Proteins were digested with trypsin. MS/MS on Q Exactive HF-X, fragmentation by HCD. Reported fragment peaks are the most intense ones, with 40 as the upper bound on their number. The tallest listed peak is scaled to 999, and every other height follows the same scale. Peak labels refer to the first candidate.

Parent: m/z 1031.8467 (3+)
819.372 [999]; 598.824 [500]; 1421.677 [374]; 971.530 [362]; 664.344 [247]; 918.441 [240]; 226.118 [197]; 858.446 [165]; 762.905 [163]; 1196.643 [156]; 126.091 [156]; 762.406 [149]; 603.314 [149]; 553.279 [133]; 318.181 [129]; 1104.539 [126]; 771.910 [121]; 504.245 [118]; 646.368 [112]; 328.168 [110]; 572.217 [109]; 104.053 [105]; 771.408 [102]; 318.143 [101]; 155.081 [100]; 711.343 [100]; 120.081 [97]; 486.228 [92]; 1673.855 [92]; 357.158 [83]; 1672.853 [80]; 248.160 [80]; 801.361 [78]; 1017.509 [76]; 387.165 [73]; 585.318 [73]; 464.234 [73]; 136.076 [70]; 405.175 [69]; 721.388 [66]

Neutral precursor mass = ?
Neutral mass = 3 × (m/z − 1.00728) = 3092.518 Da.

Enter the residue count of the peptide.
Number of residues: 27.

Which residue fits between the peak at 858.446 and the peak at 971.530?
Observed difference: 113.084. Matching residue: leucine or isoleucine (L/I). Residue mass: 113.084.

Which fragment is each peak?
248.160 (y2 +TK), 464.234 (y4 +TD), 819.372 (y7 +PEE), 918.441 (y8 +V), 1017.509 (y9 +V), 1104.539 (y10 +S), 1421.677 (y13 +PGY), 711.343 (y13^2+), 318.181 (b2 +FK(ac)), 646.368 (b5 +TAR), 858.446 (b7 +PD), 971.530 (b8 +L), 1196.643 (b10 +PQ), 598.824 (b10^2+), 664.344 (b11^2+ +M), 771.408 (b13^2+ +LT), 1672.853 (b14 +M), 801.361 (y7-H2O), 762.406 (b13-H2O^2+), 155.081 (internal PG), 226.118 (internal PQ), 318.143 (internal PGY), 357.158 (internal PQM), 405.175 (internal PGYS), 504.245 (internal PGYSV), 572.217 (internal PEETD), 603.314 (internal PGYSVV), 104.053 (immonium M), 120.081 (immonium F), 126.091 (immonium K(ac)-NH3), 136.076 (immonium Y), 762.905 (b13-H2O^2+ isotope), 771.910 (b13^2+ isotope), 1673.855 (b14 isotope)

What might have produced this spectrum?
FK(ac)TARPDLPQMLTMPGYSVVPEETDTK
Reliability: secure

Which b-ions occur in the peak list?
b2, b5, b7, b8, b10, b11, b13 and b14.